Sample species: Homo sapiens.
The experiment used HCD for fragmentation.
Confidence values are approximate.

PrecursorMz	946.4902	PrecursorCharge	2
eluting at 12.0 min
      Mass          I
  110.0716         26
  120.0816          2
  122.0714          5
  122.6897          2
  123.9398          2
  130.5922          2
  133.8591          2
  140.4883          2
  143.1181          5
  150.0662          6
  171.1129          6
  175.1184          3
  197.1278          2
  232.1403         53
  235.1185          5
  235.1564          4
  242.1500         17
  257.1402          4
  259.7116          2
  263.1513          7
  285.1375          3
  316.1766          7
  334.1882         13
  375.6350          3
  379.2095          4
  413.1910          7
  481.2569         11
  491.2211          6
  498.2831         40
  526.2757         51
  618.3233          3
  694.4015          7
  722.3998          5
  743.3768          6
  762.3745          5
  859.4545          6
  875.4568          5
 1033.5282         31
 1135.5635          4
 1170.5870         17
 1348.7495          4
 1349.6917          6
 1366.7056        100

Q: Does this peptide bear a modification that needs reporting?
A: No.

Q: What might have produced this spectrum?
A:
* GIAFHPVHGTLATVGSDGR (prob. 99%)

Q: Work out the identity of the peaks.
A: 175.1184 = y1, 232.1403 = y2, 491.2211 = y5, 762.3745 = y8, 875.4568 = y9, 1033.5282 = y11, 1170.5870 = y12, 1366.7056 = y14, 171.1129 = b2, 242.1500 = b3, 526.2757 = b5, 722.3998 = b7, 859.4545 = b8, 1349.6917 = y14-NH3, 743.3768 = y15-H2O++, 143.1181 = a2, 498.2831 = a5, 694.4015 = a7, 197.1278 = internal PV, 235.1185 = internal HP, 334.1882 = internal HPV, 481.2569 = internal FHPV, 110.0716 = immonium H, 120.0816 = immonium F

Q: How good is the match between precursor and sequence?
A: The calculated m/z comes out at 946.4923, for an error of -2.2 ppm.

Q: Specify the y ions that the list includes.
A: y1, y2, y5, y8, y9, y11, y12 and y14.

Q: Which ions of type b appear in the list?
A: b2, b3, b5, b7 and b8.

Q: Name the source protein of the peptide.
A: mRNA export factor RAE1 (RAE1, P78406), residues 278 to 296.